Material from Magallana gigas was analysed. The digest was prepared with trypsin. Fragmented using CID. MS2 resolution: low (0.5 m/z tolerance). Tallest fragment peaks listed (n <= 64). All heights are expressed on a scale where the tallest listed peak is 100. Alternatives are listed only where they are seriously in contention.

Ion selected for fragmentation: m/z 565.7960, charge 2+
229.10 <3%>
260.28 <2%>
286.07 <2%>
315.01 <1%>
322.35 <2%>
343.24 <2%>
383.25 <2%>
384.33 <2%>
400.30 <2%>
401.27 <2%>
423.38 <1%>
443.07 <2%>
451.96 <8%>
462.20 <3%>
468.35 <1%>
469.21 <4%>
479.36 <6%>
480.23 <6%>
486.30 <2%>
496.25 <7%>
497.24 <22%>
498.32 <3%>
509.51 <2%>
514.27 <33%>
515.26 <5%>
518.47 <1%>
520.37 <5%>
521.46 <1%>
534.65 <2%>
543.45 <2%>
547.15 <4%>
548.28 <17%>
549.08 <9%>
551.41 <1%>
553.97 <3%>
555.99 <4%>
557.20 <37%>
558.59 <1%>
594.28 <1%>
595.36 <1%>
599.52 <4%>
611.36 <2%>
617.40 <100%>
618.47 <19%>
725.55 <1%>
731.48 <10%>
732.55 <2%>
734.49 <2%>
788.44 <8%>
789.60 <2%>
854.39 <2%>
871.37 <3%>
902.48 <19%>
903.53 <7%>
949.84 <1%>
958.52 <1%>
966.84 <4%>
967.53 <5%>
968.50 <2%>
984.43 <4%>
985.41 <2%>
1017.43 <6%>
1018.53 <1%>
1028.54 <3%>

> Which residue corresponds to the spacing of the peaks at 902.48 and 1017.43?
The residue mass of aspartate (D) is 115.03, which matches the gap of 114.95.

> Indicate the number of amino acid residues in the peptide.
10 residues in total.

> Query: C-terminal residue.
The residue is lysine (K).

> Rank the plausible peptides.
IDNGNPPYLK (confidence 99%)

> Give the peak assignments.
229.10,b2
260.28,y2
383.25,b4-NH3
451.96,y8^2
486.30,a5
496.25,b5-H2O
497.24,b5-NH3
498.32,b5-NH3 iso1
514.27,b5
515.26,b5 iso1
520.37,y4
521.46,y4 iso1
557.20,p-H2O^2
617.40,y5
618.47,y5 iso1
731.48,y6
732.55,y6 iso1
788.44,y7
789.60,y7 iso1
871.37,b8
902.48,y8
903.53,y8 iso1
967.53,b9-NH3
968.50,b9-NH3 iso1
984.43,b9
985.41,b9 iso1
1017.43,y9
1018.53,y9 iso1

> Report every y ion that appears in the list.
y2, y4, y5, y6, y7, y8 and y9.